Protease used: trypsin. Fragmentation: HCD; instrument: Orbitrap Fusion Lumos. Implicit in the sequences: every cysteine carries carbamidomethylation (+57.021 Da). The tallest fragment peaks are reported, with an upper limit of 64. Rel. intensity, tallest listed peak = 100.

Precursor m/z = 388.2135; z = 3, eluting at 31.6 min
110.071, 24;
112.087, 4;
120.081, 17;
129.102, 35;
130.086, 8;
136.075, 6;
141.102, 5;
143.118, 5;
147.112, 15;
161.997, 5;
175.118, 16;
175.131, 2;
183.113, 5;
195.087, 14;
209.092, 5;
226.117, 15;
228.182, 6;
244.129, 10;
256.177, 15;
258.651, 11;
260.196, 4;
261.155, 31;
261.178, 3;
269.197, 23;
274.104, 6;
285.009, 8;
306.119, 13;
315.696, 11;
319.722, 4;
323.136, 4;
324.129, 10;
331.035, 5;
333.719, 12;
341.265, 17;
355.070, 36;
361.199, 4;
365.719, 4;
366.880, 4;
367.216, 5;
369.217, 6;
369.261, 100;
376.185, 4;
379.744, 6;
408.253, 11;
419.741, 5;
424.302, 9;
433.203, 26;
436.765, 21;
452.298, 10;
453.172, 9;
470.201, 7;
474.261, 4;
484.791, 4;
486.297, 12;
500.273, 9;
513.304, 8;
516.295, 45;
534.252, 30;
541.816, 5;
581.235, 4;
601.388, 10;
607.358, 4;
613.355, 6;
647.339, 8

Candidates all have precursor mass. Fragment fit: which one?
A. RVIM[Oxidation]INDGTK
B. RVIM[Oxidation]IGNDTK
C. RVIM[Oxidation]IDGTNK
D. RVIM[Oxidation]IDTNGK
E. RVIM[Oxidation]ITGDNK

Answer: E
Matching the b and y ions to the spectrum gives 7 for A, 7 for B, 8 for C, 7 for D and 11 for E.

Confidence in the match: near certain
Assignments:
m/z 112.09: imm R-NH3
m/z 120.08: b2-NH3^2
m/z 129.10: y1-H2O
m/z 130.09: y1-NH3
m/z 147.11: y1
m/z 228.18: a2
m/z 244.13: y2-NH3
m/z 256.18: b2
m/z 258.65: b4^2
m/z 261.16: y2
m/z 274.10: TGD internal
m/z 341.27: a3
m/z 365.72: b6^2
m/z 366.88: p-CH4SO^3
m/z 367.22: p-CH4SO^3 iso1
m/z 369.26: b3
m/z 376.19: y3
m/z 433.20: y4
m/z 452.30: b4-CH4SO
m/z 516.30: b4
m/z 534.25: y5
m/z 647.34: y6